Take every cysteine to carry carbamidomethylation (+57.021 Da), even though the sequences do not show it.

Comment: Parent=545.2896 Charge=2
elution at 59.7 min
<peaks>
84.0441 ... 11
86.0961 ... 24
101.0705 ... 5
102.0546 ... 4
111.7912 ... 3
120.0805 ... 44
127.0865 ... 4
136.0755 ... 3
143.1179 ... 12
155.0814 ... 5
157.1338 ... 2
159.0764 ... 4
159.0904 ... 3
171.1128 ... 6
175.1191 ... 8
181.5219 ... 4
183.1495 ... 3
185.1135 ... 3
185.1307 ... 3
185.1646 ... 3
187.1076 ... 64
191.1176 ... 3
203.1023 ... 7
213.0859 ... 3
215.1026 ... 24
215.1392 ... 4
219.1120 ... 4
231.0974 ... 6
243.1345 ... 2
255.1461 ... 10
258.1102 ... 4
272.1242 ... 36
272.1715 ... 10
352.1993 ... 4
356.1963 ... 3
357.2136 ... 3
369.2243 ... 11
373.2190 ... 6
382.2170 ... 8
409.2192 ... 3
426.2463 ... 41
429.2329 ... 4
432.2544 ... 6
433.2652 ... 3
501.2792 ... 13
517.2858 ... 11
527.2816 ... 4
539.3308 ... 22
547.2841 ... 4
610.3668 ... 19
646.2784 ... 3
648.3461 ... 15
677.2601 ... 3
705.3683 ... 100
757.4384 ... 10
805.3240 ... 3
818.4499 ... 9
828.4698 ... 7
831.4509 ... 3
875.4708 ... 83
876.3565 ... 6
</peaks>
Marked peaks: [(175.12, "y(1)"), (272.17, "y(2)"), (373.22, "y(3)"), (501.28, "y(4)"), (648.35, "y(5)"), (705.37, "y(6)"), (818.45, "y(7)"), (875.47, "y(8)"), (215.10, "b(2)"), (272.12, "b(3)"), (255.15, "y(2)-17"), (356.20, "y(3)-17"), (429.23, "y(8)-18^2"), (187.11, "a(2)"), (143.12, "int. GL-28"), (171.11, "int. GL"), (84.04, "imm. Q-17"), (86.10, "imm. L/I"), (101.07, "imm. Q"), (120.08, "imm. F")]
Hits:
- DVGLGFQTPR (0.99)
Calculated mass: 1088.5615 Da
Error: +2.9 ppm
Matched intensity: 66%
Bond coverage: 8 of 9
Protein match: Small ribosomal subunit protein uS17 (RPS11, A0A125YQR6)
Organism: Toxoplasma gondii
Measured neutral mass: 1088.565 Da

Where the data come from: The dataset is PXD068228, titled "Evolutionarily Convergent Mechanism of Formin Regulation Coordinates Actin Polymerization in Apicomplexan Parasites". Species of origin: Toxoplasma gondii ME49. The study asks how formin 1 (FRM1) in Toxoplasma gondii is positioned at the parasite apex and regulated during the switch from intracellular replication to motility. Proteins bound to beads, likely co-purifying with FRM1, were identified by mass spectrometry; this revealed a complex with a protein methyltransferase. Sample details: strain: ME49; extract: in-gel tryptic digest. The proteins underwent trypsin digestion. MS used: Orbitrap Eclipse.